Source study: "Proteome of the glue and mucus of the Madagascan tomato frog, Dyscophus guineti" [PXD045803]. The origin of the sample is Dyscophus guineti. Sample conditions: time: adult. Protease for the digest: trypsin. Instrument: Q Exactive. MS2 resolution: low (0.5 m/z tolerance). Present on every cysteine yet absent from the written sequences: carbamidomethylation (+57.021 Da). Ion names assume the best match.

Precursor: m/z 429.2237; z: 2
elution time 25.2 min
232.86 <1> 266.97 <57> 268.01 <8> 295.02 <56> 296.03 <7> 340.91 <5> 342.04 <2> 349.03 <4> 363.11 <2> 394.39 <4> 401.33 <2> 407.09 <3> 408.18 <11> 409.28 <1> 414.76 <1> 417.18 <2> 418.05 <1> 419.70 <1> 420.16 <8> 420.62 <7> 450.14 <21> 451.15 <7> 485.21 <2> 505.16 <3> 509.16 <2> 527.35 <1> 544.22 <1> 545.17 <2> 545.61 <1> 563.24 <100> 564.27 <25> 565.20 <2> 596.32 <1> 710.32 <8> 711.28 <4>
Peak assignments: y3 (349.03); y4 (450.14); y5 (563.24); y6 (710.32); b2 (295.02); b3 (408.18); b6 (711.28); a2 (266.97); prec-H2O 2+ (420.16); b3 isotope (409.28); y4 isotope (451.15); y5 isotope (564.27)
Possible peptides: {"FFITSDK": 0.99}
Modified residues: none | Mass error: -0.3 ppm | Matched intensity: 83% | Backbone bonds with an ion: 5 of 6 | Observed mass: 856.433 Da | Order not fixed by the main ion series: S5-D6